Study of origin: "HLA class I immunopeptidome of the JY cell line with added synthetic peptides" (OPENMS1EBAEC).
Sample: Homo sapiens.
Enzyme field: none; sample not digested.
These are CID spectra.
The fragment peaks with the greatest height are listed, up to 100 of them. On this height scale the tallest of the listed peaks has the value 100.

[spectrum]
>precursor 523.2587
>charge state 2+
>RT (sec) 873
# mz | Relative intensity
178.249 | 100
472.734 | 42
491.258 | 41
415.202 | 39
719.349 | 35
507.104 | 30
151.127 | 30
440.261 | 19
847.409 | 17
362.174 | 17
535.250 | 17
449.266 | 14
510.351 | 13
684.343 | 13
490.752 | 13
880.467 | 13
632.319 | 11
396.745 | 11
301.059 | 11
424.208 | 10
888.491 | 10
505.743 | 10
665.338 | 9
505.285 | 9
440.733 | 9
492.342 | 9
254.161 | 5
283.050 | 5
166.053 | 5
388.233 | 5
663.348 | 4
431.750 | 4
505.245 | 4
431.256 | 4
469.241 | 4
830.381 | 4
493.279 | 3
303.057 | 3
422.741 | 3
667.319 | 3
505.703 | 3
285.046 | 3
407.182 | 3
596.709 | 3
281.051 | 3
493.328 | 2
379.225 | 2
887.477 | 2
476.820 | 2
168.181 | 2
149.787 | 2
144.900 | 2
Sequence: TPQSNRPVM[Oxidation]
Confidence: 99%
Not ruled out: nothing close
Chemical formula: C42H72N14O15S | Calculated mass: 1044.5022 Da | Explained intensity: 41% | Species: Homo sapiens | Observed mass: 1044.503 Da | Stretches of unproven order: N5-R6, P7-V8
Identified fragments:
166.053	y1
362.174	y3
632.319	y5
719.349	y6
847.409	y7
424.208	y7 2+
472.734	y8 2+
684.343	b6
880.467	b8
440.733	b8 2+
830.381	y7-NH3
415.202	y7-H2O 2+
667.319	b6-NH3
491.258	prec-CH4SO 2+